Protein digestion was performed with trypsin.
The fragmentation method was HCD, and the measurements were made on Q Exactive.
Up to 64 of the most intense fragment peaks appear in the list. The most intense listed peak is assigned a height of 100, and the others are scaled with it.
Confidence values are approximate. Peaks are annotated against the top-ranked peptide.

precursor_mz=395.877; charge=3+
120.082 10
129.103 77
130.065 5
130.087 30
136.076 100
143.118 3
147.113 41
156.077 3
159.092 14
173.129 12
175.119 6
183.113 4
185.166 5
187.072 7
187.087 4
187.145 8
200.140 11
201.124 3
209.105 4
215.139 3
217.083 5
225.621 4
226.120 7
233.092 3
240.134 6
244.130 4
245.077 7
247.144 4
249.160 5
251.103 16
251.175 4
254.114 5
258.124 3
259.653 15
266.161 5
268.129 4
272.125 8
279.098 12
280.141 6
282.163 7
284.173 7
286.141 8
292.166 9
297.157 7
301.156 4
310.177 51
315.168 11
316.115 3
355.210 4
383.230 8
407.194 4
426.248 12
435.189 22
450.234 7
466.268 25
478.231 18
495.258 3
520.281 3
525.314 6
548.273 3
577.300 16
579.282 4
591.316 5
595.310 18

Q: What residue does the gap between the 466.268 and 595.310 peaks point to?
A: For a gap of 129.042, the match is glutamate (E), with residue mass 129.043.

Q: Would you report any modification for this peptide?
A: Nope.

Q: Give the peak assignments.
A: y1 147.113, y2 310.177, y4 466.268, y5 595.310, b2 200.140, b3 315.168, b4 478.231, b5 591.316, y1-H2O 129.103, y1-NH3 130.087, y2-H2O 292.166, y5-H2O 577.300, b2-NH3 183.113, b3-H2O 297.157, a4 450.234, int. EG 187.072, int. KD 244.130, int. DY-CO 251.103, int. EGV-H2O 268.129, int. DY 279.098, int. EGV 286.141, int. KDY 407.194, int. KDYI 520.281, imm Y 136.076

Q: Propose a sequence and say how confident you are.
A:
* AKDYIEGVYK | very strong

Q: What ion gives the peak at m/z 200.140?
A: mz=200.140; ion=b2; description=the first 2 residues (AK), charge 1+

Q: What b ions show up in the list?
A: b2, b3, b4 and b5.

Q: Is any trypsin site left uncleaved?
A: 1 left uncut: after K2.

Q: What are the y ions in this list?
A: y1, y2, y4 and y5.